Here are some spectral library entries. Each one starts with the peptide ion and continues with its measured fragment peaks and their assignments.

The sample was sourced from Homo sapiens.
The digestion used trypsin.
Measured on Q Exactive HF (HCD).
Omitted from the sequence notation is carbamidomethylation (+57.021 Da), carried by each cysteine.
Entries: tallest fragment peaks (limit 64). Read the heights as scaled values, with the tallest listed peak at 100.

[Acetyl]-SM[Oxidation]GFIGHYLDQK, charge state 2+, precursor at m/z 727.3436
120.0809 100 immonium F
129.1023 79 y1-H2O
130.0654 15
130.0865 37 y1-NH3
133.0609 61
136.0758 57 immonium Y
147.1129 61 y1
149.0452 10
171.1131 12 internal IG
173.0923 10
173.1285 17
175.1189 24
181.1340 18
183.1494 10
185.1653 16
187.0713 19
195.0769 26
195.0883 9 internal GH
197.1290 10
201.1237 15 internal LD-CO
204.0981 17
209.1290 12
212.1036 12
215.1397 11
229.1185 9 internal LD
233.1655 11
235.1080 9
235.1440 16
240.1347 10
244.1296 10
257.1608 30 y2-H2O
258.1452 50 y2-NH3
259.0750 49 b2-H2O
262.1396 29
270.1090 10 b3-CH4SO
275.1715 33 y2
277.0858 19 b2
299.0619 17
316.0954 10 b3-H2O
334.1070 73 b3
353.1501 42
358.1518 10 internal GHY
359.0289 15
375.2246 15
376.1886 11
390.1985 14 y3
417.1772 11 b4-CH4SO
453.1807 16 a4
481.1769 17 b4
503.2830 15 y4
522.2938 14
586.2636 11
595.2524 10
666.3516 20 y5
687.2688 9
695.3434 13 parent-CH4SO^2
699.3496 10
803.4052 15 y6
860.4267 61 y7
903.4370 10
973.5095 38 y8
1115.5234 18 b10-CH4SO
1177.5956 18 y10
1179.5204 14 b10
Estimated probability: 0.90